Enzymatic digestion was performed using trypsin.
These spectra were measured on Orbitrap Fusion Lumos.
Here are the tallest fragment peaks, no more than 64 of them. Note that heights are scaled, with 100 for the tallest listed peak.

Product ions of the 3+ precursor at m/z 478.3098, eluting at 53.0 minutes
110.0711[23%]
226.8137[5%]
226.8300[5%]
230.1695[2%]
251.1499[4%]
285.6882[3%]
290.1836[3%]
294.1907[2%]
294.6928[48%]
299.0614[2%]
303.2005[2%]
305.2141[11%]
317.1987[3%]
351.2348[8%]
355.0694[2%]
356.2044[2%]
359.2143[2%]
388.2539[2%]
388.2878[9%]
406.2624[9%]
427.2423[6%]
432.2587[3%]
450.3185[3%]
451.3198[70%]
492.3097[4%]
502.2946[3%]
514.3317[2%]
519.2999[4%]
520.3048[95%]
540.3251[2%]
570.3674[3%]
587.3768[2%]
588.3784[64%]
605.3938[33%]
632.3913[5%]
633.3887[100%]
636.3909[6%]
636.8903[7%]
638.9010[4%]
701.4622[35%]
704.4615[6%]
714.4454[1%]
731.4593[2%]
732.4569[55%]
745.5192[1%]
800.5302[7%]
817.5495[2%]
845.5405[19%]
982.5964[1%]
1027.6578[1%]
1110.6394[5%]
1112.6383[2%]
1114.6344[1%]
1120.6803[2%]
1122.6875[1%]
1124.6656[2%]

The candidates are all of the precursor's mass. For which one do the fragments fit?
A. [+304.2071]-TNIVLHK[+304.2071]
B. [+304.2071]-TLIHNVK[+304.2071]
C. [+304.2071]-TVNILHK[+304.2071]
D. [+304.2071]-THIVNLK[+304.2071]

The answer is [+304.2071]-TNIVLHK[+304.2071], option A. Looking at matched b and y ions, we get 14 for A, 5 for B, 11 for C and 5 for D.

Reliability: 0.99
Explained peaks: 110.0711 -> imm H; 251.1499 -> internal LH; 294.6928 -> y2^2; 305.2141 -> intact tag; 351.2348 -> y3^2; 406.2624 -> b1; 451.3198 -> y1; 492.3097 -> a2; 502.2946 -> b2-H2O; 514.3317 -> y6^2; 520.3048 -> b2; 570.3674 -> y2-H2O; 588.3784 -> y2; 605.3938 -> a3; 633.3887 -> b3; 701.4622 -> y3; 704.4615 -> a4; 714.4454 -> b4-H2O; 732.4569 -> b4; 800.5302 -> y4; 817.5495 -> a5; 845.5405 -> b5; 982.5964 -> b6; 1027.6578 -> y6